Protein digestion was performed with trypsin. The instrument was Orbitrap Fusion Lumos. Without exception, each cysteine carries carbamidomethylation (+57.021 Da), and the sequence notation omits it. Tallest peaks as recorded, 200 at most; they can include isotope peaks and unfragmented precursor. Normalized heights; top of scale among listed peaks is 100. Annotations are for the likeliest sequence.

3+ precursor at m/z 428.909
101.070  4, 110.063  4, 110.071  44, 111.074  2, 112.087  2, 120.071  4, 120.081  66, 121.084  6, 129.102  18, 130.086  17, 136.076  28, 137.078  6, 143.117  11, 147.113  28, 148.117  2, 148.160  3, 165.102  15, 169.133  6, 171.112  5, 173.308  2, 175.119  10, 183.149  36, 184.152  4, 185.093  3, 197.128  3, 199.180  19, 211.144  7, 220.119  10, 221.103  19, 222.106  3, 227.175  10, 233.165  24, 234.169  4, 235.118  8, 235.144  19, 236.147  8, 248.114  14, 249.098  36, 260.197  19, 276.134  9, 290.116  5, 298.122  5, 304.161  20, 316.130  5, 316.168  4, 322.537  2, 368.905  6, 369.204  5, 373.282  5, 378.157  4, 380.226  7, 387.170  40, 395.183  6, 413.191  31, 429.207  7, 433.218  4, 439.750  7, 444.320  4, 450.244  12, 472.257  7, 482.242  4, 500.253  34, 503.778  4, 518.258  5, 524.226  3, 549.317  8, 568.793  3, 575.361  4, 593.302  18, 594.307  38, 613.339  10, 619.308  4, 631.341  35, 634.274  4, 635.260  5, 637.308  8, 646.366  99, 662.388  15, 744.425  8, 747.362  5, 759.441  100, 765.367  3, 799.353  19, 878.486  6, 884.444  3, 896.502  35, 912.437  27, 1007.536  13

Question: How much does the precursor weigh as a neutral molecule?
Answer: (m/z − 1.00728) × 3 = 1283.705 Da.

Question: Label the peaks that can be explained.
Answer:
101.070,immonium Q
110.071,immonium H
111.074,immonium H isotope
120.081,immonium F
121.084,immonium F isotope
129.102,y1-H2O
130.086,y1-NH3
147.113,y1
148.117,y1 isotope
233.165,a2
234.169,a2 isotope
260.197,y2
290.116,internal SMA
298.122,internal PSM-H2O
316.130,internal PSM
316.168,internal MAI
373.282,y3
380.226,y7²⁺
387.170,internal PSMA
413.191,internal FQH
439.750,y8-H2O²⁺
444.320,y4
500.253,internal PSMAI
503.778,y9-H2O²⁺
575.361,y5
613.339,internal PSMAII
662.388,y6
759.441,y7
878.486,y8-H2O
884.444,a8
896.502,y8
912.437,b8
1007.536,y9-NH3

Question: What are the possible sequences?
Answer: LFQHPSMAIIK 0.99

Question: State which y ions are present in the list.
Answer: y1, y2, y3, y4, y5, y6, y7 and y8.

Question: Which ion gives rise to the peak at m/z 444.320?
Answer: Ion y4 is the peak at m/z 444.320: the last 4 residues (AIIK), charge 1+.